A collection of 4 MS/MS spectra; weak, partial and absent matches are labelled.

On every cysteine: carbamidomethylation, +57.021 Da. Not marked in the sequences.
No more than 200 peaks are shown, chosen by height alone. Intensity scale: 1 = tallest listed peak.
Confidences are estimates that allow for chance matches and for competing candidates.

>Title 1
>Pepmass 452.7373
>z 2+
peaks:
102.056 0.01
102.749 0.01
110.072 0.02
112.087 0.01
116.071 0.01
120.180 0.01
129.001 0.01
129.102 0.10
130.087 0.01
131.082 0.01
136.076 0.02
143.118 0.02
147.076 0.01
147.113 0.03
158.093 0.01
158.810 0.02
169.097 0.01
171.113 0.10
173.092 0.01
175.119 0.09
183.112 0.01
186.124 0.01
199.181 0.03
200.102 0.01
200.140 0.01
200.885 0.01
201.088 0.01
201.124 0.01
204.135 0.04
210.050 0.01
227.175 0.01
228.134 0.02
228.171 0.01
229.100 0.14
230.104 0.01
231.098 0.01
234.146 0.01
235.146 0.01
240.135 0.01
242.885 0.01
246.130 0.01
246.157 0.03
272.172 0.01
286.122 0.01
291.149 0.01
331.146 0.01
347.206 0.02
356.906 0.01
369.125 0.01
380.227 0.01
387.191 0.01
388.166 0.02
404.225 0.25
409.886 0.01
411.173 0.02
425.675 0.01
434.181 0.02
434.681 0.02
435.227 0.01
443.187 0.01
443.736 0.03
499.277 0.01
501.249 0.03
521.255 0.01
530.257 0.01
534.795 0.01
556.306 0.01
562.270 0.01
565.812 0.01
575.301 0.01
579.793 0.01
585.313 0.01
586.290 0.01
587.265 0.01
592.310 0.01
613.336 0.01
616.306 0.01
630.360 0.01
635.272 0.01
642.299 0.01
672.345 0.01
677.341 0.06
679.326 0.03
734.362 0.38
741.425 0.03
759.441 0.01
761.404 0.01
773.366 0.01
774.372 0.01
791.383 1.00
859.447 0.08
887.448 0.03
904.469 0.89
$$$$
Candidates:
1. LGGM[+15.9949]NAAVR (confidence 60%)
Peak annotations:
175.119  y1+
677.341  y6+
734.362  y7+
791.383  y8+
171.113  b2+
228.134  b3+
158.093  y1-NH3+
143.118  a2+
200.140  a3+
443.736  parent-H2O++
904.469  parent+
112.087  R-NH3 immonium

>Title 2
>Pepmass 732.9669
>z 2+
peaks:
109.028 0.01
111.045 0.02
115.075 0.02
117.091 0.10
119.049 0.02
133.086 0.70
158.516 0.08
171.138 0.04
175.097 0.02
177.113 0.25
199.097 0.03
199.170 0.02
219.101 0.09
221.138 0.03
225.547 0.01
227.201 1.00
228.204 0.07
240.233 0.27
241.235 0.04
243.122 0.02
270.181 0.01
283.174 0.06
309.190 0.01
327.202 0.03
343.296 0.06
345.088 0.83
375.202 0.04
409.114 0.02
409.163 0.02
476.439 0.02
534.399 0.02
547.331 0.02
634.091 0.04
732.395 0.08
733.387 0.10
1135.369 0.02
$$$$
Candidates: no reliable match

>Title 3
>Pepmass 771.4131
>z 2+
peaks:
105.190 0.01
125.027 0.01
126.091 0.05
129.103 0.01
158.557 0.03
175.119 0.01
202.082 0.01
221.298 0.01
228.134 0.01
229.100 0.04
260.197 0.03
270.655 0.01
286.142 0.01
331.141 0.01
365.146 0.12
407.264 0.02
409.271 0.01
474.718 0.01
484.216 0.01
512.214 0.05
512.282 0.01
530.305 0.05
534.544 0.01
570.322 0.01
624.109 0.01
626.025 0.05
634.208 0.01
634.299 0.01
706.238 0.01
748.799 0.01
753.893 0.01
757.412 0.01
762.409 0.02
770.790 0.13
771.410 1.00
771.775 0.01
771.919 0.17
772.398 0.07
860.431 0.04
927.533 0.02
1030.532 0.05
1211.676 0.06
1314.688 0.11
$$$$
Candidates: unassigned

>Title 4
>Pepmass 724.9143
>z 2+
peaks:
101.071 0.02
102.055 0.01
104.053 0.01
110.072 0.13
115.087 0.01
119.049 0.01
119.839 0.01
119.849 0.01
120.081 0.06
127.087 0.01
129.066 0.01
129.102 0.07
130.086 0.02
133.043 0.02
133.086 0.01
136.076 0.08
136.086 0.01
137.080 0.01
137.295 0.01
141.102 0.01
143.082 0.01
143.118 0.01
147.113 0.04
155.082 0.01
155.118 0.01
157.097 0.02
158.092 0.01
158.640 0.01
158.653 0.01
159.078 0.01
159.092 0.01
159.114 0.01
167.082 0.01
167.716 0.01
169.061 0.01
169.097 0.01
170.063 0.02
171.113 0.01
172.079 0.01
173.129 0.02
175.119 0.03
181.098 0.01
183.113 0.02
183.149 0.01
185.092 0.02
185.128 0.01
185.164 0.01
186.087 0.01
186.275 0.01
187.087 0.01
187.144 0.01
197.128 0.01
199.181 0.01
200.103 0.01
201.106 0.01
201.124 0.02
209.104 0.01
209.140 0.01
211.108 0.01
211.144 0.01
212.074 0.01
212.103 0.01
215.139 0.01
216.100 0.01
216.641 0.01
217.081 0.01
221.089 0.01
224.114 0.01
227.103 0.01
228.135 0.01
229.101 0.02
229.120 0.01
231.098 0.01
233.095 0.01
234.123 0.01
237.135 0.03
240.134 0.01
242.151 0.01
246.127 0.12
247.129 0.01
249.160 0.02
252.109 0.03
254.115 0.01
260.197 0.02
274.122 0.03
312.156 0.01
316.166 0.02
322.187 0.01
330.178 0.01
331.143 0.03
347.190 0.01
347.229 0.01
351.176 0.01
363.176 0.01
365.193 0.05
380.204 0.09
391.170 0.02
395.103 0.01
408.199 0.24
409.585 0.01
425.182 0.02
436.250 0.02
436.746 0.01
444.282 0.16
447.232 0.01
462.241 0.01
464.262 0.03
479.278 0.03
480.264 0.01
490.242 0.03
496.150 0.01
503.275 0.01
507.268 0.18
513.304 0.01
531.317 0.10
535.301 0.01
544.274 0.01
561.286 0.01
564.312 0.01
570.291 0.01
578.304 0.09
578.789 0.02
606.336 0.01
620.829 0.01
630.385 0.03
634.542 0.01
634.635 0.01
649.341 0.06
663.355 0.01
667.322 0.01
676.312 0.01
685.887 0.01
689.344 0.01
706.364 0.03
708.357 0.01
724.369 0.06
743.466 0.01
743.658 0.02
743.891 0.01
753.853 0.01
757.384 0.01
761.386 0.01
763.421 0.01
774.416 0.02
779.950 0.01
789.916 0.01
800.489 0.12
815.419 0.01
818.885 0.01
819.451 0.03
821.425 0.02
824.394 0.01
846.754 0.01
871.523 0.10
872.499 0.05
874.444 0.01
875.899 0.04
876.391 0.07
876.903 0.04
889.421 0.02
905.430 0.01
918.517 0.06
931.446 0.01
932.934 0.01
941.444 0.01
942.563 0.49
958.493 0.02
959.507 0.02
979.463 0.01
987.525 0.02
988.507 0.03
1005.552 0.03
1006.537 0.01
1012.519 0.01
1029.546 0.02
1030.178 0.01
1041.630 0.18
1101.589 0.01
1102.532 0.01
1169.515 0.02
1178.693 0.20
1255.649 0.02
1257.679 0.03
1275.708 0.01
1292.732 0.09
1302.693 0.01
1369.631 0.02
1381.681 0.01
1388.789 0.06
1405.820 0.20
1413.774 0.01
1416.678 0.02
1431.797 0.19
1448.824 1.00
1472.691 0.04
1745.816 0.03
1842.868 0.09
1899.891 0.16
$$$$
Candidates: no peptide assigned

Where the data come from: The analysed material came from Homo sapiens. The digest was prepared with trypsin. MS instrument: Q Exactive Plus. Note that fragments of known charge are reported as if singly charged.